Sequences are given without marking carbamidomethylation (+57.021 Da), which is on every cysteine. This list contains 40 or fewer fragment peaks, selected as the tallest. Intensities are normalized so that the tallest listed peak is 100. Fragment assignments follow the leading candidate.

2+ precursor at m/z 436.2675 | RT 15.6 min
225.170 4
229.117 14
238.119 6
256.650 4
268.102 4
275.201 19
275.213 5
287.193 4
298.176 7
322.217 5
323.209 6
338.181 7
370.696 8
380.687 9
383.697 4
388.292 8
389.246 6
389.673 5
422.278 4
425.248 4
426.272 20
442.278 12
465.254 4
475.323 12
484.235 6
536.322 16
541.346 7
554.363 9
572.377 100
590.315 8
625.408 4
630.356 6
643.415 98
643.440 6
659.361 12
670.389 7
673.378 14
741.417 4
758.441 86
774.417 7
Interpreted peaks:
229.12 → b2+
298.18 → internal PSL
388.29 → y3+
426.27 → internal PSLK
475.32 → y4+
484.24 → b5+
554.36 → y5-H2O+
572.38 → y5+
625.41 → y6-H2O+
643.42 → y6+
741.42 → y7-NH3+
758.44 → y7+
Rank 1: LDAPSLKK 99%
Modifications: none
Molecular formula: C39H70N10O12
Monoisotopic mass: 870.5175 Da
Share of listed intensity explained: 65%
Protein: Choloylglycine hydrolase family protein (BruAb1_1463, Q57C43)
Residues: 360-367
Protein's organism: Brucella abortus
Observed mass: 870.520 Da
Stretches of unproven order: L6-K8

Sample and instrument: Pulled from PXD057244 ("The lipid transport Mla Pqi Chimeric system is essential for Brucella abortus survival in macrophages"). Sample: Brucella abortus. Cells lysed with DDM buffer and sonicated; avidin blocking; MpcA-StrepTag affinity purification on MagStrep XT beads; FASP tryptic digestion; LC-MS/MS on a timsTOF Pro. Sample details: material: cell lysate; extract: Strep-tag affinity pull-down of MpcA (MagStrep XT beads). Digestion was done with trypsin. Measured on timsTOF Pro.